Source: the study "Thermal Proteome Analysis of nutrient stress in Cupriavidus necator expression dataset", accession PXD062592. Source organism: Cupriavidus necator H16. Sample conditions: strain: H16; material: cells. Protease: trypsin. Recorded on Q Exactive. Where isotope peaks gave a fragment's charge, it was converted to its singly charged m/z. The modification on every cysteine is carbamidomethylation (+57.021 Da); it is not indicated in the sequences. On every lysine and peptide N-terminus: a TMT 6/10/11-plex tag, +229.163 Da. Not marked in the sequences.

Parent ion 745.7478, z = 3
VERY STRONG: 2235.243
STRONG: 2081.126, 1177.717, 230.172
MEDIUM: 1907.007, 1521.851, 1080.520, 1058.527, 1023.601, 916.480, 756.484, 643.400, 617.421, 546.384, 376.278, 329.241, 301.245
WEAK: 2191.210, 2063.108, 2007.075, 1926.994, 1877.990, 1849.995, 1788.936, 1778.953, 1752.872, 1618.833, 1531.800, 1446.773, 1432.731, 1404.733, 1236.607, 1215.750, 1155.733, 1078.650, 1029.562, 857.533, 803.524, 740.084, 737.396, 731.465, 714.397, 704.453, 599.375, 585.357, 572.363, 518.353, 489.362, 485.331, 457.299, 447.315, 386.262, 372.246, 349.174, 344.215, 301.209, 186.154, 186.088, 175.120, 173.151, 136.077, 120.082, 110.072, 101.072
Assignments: 186.088 is internal GAG, 230.172 is cleaved tag, 301.245 is a1, 329.241 is b1, 344.215 is y5-NH3 2+, 376.278 is y1, 386.262 is b2, 447.315 is y2, 457.299 is b3, 518.353 is y3, 585.357 is b5, 617.421 is y4, 704.453 is y5, 714.397 is b6, 740.084 is prec-NH3 3+, 803.524 is y6, 1080.520 is b10, 1155.733 is y10, 1236.607 is b12, 1404.733 is a14, 1432.731 is b14, 1521.851 is y14, 1531.800 is b15, 1618.833 is b16, 1778.953 is y17, 1788.936 is b18, 1849.995 is y18, 1907.007 is y19, 2235.243 is prec
Shortlist:
* VGAGAEAGTDVGPVVSVAAK plus a sodium ion in place of a proton (+21.982 Da), site not determined, probability 90%
Protein match: methylmalonate-semialdehyde dehydrogenase (CoA acylating) (mmsA3, Q0K1Z2)
Observed mass: 2234.222 Da